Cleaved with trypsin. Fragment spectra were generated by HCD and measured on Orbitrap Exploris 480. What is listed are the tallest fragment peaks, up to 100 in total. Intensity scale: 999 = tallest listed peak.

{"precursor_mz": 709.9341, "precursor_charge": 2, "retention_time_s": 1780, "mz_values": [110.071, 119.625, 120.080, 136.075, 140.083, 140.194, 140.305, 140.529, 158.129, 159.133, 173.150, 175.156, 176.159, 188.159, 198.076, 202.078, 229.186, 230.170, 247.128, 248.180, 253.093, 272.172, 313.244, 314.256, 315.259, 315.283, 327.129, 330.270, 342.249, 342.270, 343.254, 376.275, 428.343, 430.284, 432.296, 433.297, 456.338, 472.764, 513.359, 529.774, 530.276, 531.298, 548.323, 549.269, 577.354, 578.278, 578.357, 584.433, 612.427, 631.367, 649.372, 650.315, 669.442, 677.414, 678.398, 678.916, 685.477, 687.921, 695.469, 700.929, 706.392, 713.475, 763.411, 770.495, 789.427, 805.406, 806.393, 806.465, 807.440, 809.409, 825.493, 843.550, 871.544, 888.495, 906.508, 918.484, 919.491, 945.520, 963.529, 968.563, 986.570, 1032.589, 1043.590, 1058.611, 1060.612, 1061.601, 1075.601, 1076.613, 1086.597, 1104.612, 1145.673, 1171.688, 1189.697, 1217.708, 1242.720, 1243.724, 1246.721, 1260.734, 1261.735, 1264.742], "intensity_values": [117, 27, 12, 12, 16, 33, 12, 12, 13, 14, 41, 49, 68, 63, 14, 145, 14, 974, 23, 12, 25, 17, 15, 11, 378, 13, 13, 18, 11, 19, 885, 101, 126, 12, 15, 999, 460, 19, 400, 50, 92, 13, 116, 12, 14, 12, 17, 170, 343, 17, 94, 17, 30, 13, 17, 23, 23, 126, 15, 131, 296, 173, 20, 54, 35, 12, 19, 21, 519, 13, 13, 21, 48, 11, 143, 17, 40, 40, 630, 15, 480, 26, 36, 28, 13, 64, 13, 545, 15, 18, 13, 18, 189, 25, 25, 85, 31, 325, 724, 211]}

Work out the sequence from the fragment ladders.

Since the precursor at m/z 709.9341 has charge 2+, its neutral mass is 1417.854 Da.

In the y series, reading runs from the C-terminus and begins at water plus a proton (19.018):
y1 376.275: +357.257 = K(+229.16)
y2 433.297: +57.022 = G
y3 548.323: +115.026 = a mass that would fit D
y4 649.372: +101.049 = T
y5 706.392: +57.020 = G
y6 807.440: +101.048 = T
y7 906.508: +99.068 = V
y8 963.529: +57.021 = G
y9 1076.613: +113.084 = L/I
Intact peptide (MH+) less the final y ion: 342.25 = L/I with the terminal +229.16

b series from the N-terminal end, starting value H+ (1.007):
b1 343.254: +342.247 = L/I with the terminal +229.16
b2 456.338: +113.084 = L/I
b3 513.359: +57.021 = G
b4 612.427: +99.068 = V
b5 713.475: +101.048 = T
b6 770.495: +57.020 = G
b7 871.544: +101.049 = T
b8 986.570: +115.026 = a mass that would fit D
b9 1043.590: +57.020 = G
(MH+ - H2O) less the final b ion: 357.26 = K(+229.16)

What the steps support is [TMT6plex]-LLGVTGT<gap 115.026>GK[TMT6plex]; they leave the rest open. L = Leu or Ile.

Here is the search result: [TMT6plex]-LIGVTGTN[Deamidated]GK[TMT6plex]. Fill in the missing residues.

N[Deamidated] accounts for the 115.026 gap (calc. 115.027).
The peptide's calculated mass is 1417.855 Da.

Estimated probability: 0.99
Fragment annotation: cleaved tag = 230.170 | a1 = 315.259 | b1 = 343.254 | y1 = 376.275 | a2 = 428.343 | y2 = 433.297 | b2 = 456.338 | b3 = 513.359 | y3-NH3 = 531.298 | y3 = 548.323 | a4 = 584.433 | b4 = 612.427 | y4-H2O = 631.367 | y4 = 649.372 | a5 = 685.477 | b5-H2O = 695.469 | parent-H2O(2+) = 700.929 | y5 = 706.392 | b5 = 713.475 | b6 = 770.495 | y6-H2O = 789.427 | y6 = 807.440 | a7 = 843.550 | b7 = 871.544 | y7-H2O = 888.495 | y7 = 906.508 | y8-H2O = 945.520 | y8 = 963.529 | b8-H2O = 968.563 | b8 = 986.570 | b9 = 1043.590 | y9-H2O = 1058.611 | y9 = 1076.613